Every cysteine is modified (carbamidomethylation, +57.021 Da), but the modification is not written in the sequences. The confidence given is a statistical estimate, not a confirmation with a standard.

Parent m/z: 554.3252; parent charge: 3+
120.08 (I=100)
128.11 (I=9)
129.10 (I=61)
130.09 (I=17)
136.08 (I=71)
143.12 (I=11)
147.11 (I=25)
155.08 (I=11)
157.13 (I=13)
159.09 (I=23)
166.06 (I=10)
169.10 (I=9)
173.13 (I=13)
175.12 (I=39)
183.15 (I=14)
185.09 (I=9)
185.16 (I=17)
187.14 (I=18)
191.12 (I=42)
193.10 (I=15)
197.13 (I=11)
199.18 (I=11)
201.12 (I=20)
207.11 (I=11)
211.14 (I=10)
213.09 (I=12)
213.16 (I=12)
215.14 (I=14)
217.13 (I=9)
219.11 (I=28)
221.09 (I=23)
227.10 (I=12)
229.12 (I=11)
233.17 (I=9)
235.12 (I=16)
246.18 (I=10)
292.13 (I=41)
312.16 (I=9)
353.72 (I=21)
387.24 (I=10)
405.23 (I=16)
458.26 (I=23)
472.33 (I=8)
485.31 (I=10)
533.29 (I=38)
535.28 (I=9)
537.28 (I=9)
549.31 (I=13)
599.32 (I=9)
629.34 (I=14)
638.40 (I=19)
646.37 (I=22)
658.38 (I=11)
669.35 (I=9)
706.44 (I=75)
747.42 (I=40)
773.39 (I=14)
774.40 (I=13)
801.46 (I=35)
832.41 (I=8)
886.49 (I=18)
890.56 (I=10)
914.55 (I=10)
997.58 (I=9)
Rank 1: ISRLPAYLTIQMVR
Estimated confidence: 99%
Competing matches: none in contention
Elemental formula: C75H129N21O19S
Calculated mass: 1659.9494 Da
Intensity explained: 27%
Backbone bonds with an ion: 8 of 13
Residues the ladder does not order: I1-S2, R3-A6, M12-V13
Assignments: {"136.08": "imm(Y)", "173.13": "a2", "175.12": "y1", "201.12": "b2", "405.23": "y3", "533.29": "y4", "629.34": "y5-NH3", "638.40": "b6", "646.37": "y5", "747.42": "y6", "801.46": "b7", "914.55": "b8", "997.58": "b9-H2O"}

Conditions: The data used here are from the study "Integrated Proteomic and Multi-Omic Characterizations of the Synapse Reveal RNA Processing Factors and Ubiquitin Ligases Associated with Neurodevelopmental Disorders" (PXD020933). Organisms in this study: Homo sapiens and Mus musculus. Conditions of this sample: strain: hiPSC-derived induced neurons; material: induced neurons; time: 3 weeks; extract: postsynaptic density fraction. Proteolysis was carried out with trypsin. Fragment spectra were generated by HCD and measured on Q Exactive.